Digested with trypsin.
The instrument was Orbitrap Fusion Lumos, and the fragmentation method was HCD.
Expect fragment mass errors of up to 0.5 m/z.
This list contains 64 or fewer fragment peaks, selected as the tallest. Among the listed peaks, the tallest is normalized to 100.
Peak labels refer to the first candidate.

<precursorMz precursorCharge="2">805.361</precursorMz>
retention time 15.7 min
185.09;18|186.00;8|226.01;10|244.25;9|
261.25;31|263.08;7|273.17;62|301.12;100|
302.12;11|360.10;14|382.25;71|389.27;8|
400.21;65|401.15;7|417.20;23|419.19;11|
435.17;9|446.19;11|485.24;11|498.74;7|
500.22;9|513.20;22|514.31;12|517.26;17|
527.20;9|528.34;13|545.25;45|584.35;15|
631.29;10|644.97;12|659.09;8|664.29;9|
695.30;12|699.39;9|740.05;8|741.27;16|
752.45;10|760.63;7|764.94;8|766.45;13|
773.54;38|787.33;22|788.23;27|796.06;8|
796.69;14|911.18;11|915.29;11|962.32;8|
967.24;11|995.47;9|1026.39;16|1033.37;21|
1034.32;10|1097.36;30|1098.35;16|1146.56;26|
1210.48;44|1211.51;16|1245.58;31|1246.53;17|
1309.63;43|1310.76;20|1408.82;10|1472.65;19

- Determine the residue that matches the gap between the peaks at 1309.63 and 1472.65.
  The two peaks differ by 163.02; this matches tyrosine (Y), residue mass 163.06.

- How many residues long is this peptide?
  Peptide length = 14 residues.

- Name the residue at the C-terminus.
  Lysine (K)

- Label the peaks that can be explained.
  261.25	y2
273.17	a2
301.12	b2
382.25	b3-H2O
400.21	b3
419.19	y4
485.24	a4
513.20	b4
584.35	b5
695.30	y6
699.39	b6
915.29	b8
1026.39	y9
1097.36	y10
1098.35	y10 isotope
1210.48	y11
1211.51	y11 isotope
1309.63	y12
1310.76	y12 isotope
1472.65	y13

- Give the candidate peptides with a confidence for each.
  HYVIADTDEM[+15.9949]SANK
Chance of being right: 99%

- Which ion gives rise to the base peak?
  At m/z 301.12 the ion is b2, which denotes the first 2 residues (HY), charge 1+.